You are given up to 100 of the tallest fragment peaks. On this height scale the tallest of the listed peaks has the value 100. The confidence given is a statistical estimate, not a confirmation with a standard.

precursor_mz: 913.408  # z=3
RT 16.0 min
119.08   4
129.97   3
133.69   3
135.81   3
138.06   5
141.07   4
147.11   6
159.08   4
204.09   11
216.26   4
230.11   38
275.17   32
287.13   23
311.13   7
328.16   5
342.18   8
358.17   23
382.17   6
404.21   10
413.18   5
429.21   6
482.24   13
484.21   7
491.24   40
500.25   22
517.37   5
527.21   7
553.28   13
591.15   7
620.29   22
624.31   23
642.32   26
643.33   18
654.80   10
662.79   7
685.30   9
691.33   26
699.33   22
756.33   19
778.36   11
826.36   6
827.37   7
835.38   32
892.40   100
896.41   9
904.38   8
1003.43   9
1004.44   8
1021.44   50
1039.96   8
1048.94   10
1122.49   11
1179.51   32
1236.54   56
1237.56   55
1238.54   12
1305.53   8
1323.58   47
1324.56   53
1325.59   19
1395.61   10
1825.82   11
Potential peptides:
1. TQGAAAAAGSGAGTGGGTASGGTEGGSAESEGAK (prob. 99%)
Calculated monoisotopic mass: 2737.2023 Da
Stretches of unproven order: T1-Q2, G9-A19, G32-A33
Fragment matches:
mz,ion
892.40,y10
1236.54,y14
1021.44,y11
1323.58,y15
491.24,y5
230.11,b2
835.38,y9
1179.51,y13
275.17,y3
691.33,y7
642.32,b8
358.17,b4
287.13,b3
624.31,b8-H2O
500.25,b6
620.29,y6
553.28,b7-H2O
482.24,b6-H2O
1122.49,y12
778.36,y8
404.21,y4
1003.43,y11-H2O
1039.96,y26-H2O++
904.38,y22-NH3++
826.36,b11-NH3
429.21,b5
147.11,y1
328.16,int QGAA
159.08,int GT
141.07,int GT-H2O

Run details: Sample from Homo sapiens. Tandem mass spectra were obtained by HCD.